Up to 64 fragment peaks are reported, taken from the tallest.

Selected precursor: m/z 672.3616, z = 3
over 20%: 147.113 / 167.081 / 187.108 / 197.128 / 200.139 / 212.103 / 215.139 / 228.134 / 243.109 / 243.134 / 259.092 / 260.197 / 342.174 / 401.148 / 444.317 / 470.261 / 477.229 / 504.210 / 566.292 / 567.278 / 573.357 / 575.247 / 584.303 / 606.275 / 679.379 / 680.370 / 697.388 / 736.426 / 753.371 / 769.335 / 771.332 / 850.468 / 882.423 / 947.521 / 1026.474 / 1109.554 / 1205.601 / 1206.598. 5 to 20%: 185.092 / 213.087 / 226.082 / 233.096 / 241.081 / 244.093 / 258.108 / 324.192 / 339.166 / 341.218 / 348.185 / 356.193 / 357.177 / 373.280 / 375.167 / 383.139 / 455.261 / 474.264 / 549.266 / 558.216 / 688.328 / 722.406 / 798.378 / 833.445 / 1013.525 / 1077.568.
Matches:
- EIVQNILEEPNYEALLK (confidence 99%)
Formula: C91H147N21O30 | Matched intensity: 64% | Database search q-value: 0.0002 | From protein: Thiol peroxidase (tpx, O25151) | Location: 147-163 | Species: Helicobacter pylori
Ion assignments:
- y1, 147.113
- int(VQ-CO), 200.139
- int(PN), 212.103
- a2, 215.139
- int(VQ), 228.134
- int(EE-H2O), 241.081
- int(QN), 243.109
- b2, 243.134
- int(EE), 259.092
- y2, 260.197
- b3-H2O, 324.192
- int(IVQ), 341.218
- int(VQN), 342.174
- int(QNI), 356.193
- y3, 373.280
- int(PNY), 375.167
- y4, 444.317
- int(IVQN), 455.261
- b4, 470.261
- y8^2, 474.264
- int(YEAL), 477.229
- int(EPNY), 504.210
- b5-H2O, 566.292
- b5-NH3, 567.278
- y5, 573.357
- int(PNYEA), 575.247
- b5, 584.303
- b6-H2O, 679.379
- int(PNYEAL), 688.328
- b6, 697.388
- y6, 736.426
- y7-NH3, 833.445
- y7, 850.468
- y8, 947.521
- y10, 1205.601
- y10 iso1, 1206.598

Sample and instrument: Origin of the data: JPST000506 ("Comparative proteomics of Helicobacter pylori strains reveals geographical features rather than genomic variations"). The sample: organism: Helicobacter pylori. Proteins were proteolysed with trypsin.